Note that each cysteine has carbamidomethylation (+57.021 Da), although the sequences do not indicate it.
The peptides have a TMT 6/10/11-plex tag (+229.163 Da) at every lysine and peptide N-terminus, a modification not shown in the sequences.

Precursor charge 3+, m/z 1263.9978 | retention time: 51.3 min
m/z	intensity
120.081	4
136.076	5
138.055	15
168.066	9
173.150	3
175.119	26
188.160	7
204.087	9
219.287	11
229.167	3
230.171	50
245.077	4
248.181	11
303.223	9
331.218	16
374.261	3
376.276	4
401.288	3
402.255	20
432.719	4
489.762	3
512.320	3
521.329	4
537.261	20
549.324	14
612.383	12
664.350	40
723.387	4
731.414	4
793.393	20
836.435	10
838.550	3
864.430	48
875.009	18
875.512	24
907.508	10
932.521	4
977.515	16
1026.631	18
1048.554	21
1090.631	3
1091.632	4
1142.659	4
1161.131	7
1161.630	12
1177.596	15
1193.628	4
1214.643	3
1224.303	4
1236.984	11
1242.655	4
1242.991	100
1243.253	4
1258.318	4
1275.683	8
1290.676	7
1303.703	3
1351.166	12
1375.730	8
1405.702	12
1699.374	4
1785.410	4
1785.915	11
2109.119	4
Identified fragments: 175.12 = y1 | 401.29 = y3 | 1090.63 = y9 | 331.22 = b1 | 402.26 = b2 | 549.32 = b3 | 664.35 = b4 | 793.39 = b5 | 864.43 = b6 | 977.52 = b7 | 1048.55 = b8 | 1177.60 = b9 | 1290.68 = b10 | 1405.70 = b11 | 512.32 = y4-NH3 | 612.38 = y5-CH4SO | 838.55 = y7-CH4SO | 1026.63 = y9-CH4SO | 303.22 = a1 | 374.26 = a2 | 521.33 = a3 | 836.44 = a6 | 1242.66 = parent-CH4SO^3 | 1258.32 = parent-NH3^3 | 723.39 = int DSYK | 120.08 = Imm-F | 136.08 = Imm-Y | 230.17 = cleaved tag | 1091.63 = y9 isotope
Likeliest peptide: TAFDEAIAELDTLNEDSYKDSTLIM(ox)QLLR (confidence 99%)
Modifications: oxidation on M25; Calculated monoisotopic mass: 3788.9436 Da; Share of listed intensity explained: 52%; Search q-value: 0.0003; From protein: 14-3-3 protein theta (YWHAQ, P27348); Residues: 194-222; Protein's organism: Homo sapiens; Residues the ladder does not order: T12-D20, S21-Q26

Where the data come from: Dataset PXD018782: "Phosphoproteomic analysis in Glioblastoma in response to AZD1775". The analysed material came from Homo sapiens. The digesting enzyme was trypsin. Method used for fragmentation: HCD.